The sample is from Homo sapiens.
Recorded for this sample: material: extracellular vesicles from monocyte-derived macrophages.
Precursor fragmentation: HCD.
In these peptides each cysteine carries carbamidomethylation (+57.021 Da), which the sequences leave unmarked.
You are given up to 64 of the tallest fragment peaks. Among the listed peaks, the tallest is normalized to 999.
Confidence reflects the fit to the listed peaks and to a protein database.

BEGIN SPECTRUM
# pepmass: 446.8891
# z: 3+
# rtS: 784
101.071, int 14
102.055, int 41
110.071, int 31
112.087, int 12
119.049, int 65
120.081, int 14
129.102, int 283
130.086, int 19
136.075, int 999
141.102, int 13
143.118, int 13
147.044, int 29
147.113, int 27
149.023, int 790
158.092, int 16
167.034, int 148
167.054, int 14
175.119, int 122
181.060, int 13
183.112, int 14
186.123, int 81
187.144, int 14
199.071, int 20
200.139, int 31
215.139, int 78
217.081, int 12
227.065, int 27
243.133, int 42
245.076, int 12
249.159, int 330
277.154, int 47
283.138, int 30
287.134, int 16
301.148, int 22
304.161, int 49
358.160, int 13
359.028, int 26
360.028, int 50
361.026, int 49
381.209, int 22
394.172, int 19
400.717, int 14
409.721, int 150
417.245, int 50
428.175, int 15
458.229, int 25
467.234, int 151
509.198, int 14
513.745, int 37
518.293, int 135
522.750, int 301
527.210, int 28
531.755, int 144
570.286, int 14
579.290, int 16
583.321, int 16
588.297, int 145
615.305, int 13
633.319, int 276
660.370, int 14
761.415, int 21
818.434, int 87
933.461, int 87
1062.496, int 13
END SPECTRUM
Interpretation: YLEN(deam)GKDTLER
Chance of being right: 0.99
Modifications: deamidation on N4; Monoisotopic mass: 1337.6463 Da; Precursor error: -0.6 ppm; Order taken from the database: none
Identified fragments: 175.119 -> y1 | 304.161 -> y2 | 417.245 -> y3 | 518.293 -> y4 | 633.319 -> y5 | 761.415 -> y6 | 381.209 -> y6 2+ | 818.434 -> y7 | 409.721 -> y7 2+ | 933.461 -> y8 | 467.234 -> y8 2+ | 1062.496 -> y9 | 531.755 -> y9 2+ | 588.297 -> y10 2+ | 277.154 -> b2 | 158.092 -> y1-NH3 | 287.134 -> y2-NH3 | 615.305 -> y5-H2O | 400.717 -> y7-H2O 2+ | 458.229 -> y8-H2O 2+ | 522.750 -> y9-H2O 2+ | 579.290 -> y10-H2O 2+ | 249.159 -> a2 | 186.123 -> internal-GK | 187.144 -> internal-TL-CO | 199.071 -> internal-DT-H2O | 215.139 -> internal-TL | 217.081 -> internal-DT | 227.065 -> internal-EN(deam)-H2O | 243.133 -> internal-LE | 245.076 -> internal-EN(deam) | 301.148 -> internal-N(deam)GK | 358.160 -> internal-LEN(deam) | 102.055 -> imm E | 112.087 -> imm R-NH3 | 136.075 -> imm Y